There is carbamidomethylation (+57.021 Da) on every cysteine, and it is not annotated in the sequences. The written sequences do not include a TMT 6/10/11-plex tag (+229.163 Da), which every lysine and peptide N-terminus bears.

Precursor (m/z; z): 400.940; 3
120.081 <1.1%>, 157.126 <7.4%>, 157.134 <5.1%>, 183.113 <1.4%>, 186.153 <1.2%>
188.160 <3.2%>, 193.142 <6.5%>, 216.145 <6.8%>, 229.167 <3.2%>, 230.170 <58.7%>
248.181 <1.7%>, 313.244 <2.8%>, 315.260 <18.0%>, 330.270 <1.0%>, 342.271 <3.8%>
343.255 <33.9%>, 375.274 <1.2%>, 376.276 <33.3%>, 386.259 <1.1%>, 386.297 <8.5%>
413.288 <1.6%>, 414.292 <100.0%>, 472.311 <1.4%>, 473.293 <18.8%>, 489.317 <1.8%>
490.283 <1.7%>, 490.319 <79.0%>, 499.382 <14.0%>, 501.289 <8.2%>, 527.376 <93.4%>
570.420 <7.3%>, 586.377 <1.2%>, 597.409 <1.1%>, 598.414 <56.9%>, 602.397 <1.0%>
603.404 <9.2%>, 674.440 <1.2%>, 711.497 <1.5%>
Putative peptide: LALALNK
Confidence: 0.60
Alternative assignments: IALALNK - 0.40
The I/L forms fit the peaks equally well.
Precursor neutral mass: 1199.798 Da
Assignments under the best match: 376.276: y1; 490.319: y2; 603.404: y3; 674.440: y4; 343.255: b1; 414.292: b2; 527.376: b3; 598.414: b4; 711.497: b5; 472.311: y2-H2O; 473.293: y2-NH3; 586.377: y3-NH3; 315.260: a1; 386.297: a2; 499.382: a3; 570.420: a4; 230.170: cleaved tag

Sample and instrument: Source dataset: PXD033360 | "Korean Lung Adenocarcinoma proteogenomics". The sample analysed here came from Homo sapiens. Recorded for this sample: material: lung tissue; clinical group: never-smoker lung adenocarcinoma without EGFR or ALK alteration; extract: tryptic peptides, high-pH reversed-phase fraction, global proteome; fraction: 6. The protein sample was treated with trypsin for digestion. MS instrument: Q Exactive | fragmentation: HCD.